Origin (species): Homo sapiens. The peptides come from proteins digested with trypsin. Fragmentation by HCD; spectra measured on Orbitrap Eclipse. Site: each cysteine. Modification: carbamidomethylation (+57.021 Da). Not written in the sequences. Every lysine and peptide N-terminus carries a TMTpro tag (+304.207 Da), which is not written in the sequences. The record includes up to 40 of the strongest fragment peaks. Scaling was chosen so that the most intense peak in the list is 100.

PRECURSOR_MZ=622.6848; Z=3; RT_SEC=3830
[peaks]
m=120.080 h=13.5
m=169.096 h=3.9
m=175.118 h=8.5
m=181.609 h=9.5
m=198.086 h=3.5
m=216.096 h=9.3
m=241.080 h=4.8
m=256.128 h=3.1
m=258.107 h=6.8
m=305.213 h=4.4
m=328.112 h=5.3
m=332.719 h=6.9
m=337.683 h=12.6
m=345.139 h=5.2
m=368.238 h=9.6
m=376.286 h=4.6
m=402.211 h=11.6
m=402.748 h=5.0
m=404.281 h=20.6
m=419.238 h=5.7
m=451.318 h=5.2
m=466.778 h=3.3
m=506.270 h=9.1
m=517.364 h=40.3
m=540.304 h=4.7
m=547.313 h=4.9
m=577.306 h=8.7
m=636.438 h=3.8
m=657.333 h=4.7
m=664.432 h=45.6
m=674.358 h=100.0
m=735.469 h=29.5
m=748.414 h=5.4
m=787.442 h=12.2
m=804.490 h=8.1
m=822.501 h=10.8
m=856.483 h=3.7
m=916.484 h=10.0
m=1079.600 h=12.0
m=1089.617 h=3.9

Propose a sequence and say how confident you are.
VLFASQEIPASPFR
Confidence: confident, 99%

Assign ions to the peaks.
y1 at 175.118, y3 at 419.238, y4 at 506.270, y5 at 577.306, y6 at 674.358, y6(2+) at 337.683, y7 at 787.442, y8 at 916.484, b1 at 404.281, b2 at 517.364, b3 at 664.432, b4 at 735.469, b5 at 822.501, b7 at 1079.600, y3-17 at 402.211, y6-17 at 657.333, b5-18 at 804.490, a1 at 376.286, a3 at 636.438, PA internal at 169.096, SQ-18 internal at 198.086, SQ internal at 216.096, PAS internal at 256.128, QE internal at 258.107, SQE internal at 345.139, imm F at 120.080, tag ion at 305.213

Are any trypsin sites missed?
The peptide contains none.

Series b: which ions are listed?
b1, b2, b3, b4, b5 and b7.

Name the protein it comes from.
Filamin-B (FLNB, O75369), residues 823 to 836.